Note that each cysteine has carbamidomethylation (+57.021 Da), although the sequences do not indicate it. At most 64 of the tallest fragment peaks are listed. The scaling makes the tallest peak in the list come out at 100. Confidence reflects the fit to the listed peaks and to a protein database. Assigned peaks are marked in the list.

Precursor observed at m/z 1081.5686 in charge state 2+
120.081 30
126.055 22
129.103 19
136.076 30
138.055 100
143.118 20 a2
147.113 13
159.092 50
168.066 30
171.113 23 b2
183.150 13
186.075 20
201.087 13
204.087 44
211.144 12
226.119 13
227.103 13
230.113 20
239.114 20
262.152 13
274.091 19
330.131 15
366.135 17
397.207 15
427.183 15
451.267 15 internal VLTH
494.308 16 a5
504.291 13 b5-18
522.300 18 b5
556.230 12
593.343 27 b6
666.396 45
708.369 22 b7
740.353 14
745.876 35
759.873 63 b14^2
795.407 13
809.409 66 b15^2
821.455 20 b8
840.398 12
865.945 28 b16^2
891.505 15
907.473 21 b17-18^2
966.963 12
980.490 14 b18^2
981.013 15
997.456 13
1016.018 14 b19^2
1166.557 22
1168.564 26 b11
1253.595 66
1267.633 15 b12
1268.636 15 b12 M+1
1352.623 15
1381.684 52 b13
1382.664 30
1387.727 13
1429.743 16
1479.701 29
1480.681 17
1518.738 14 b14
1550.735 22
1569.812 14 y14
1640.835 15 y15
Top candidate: AVLTHADLTMDVNHVITQAL
Reliability: 0.99
Modifications: none | Matched intensity: 35% | Backbone bonds with an ion: 13 of 19 | From protein: Vitellogenin domain-containing protein (apobb.1, A0A8C4GX89) | Precursor neutral mass: 2161.123 Da | Specificity: one end was not made by the enzyme

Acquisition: Source organism: Dicentrarchus labrax. Sample conditions: material: blood serum. Proteins were subjected to digestion with trypsin. Mass spectrometer: Orbitrap Exploris 480.